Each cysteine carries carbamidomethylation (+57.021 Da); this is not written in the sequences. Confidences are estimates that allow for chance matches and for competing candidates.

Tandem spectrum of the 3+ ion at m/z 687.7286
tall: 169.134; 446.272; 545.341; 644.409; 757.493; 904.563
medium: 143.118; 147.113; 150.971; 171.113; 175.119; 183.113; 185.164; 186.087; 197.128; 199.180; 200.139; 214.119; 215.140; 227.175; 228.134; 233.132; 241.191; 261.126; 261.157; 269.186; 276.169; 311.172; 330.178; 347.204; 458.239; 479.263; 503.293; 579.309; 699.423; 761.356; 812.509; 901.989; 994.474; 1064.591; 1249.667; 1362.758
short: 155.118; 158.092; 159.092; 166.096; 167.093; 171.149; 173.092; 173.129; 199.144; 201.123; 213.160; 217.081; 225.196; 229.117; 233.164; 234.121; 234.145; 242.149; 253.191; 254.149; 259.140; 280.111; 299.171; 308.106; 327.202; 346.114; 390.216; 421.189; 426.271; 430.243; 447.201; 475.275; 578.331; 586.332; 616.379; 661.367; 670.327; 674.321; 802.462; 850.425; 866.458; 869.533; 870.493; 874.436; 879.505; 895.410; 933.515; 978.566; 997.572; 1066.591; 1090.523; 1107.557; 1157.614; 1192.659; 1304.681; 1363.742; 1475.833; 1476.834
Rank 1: PVNFKLLGQCFLVVVATR [almost certain]
Modifications: only the fixed ones | Calculated mass: 2060.1605 Da | Error: +1.7 ppm | Bonds covered: 16 of 17 | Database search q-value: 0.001 | Neutral mass: 2060.164 Da
Explained peaks:
175.119: y(1)
276.169: y(2)
347.204: y(3)
446.272: y(4)
545.341: y(5)
644.409: y(6)
757.493: y(7)
904.563: y(8)
1064.591: y(9)
1192.659: y(10)
1249.667: y(11)
1362.758: y(12)
1475.833: y(13)
197.128: b(2)
311.172: b(3)
458.239: b(4)
586.332: b(5)
699.423: b(6)
812.509: b(7)
869.533: b(8)
1157.614: b(10)
579.309: b(10)++
1304.681: b(11)
158.092: y(1)-NH3
259.140: y(2)-NH3
330.178: y(3)-NH3
169.134: a(2)
430.243: a(4)
143.118: int LG-CO
171.113: int LG
171.149: int VV-CO
173.092: int AT
185.164: int LV-CO
186.087: int GQ
199.144: int VV
199.180: int LL-CO
213.160: int LV
214.119: int VN
227.175: int LL
280.111: int CF-CO
299.171: int LGQ
308.106: int CF
390.216: int NFK
421.189: int CFL
1476.834: y(13) isotope

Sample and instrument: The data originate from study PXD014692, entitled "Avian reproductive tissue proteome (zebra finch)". The sample analysed here came from Taeniopygia guttata. Sample details: run type: fraction series; extract: RIPA buffer protein extract, SDS-PAGE in-gel tryptic digest. Proteins were cut into peptides with trypsin. Instrument: Q Exactive, HCD.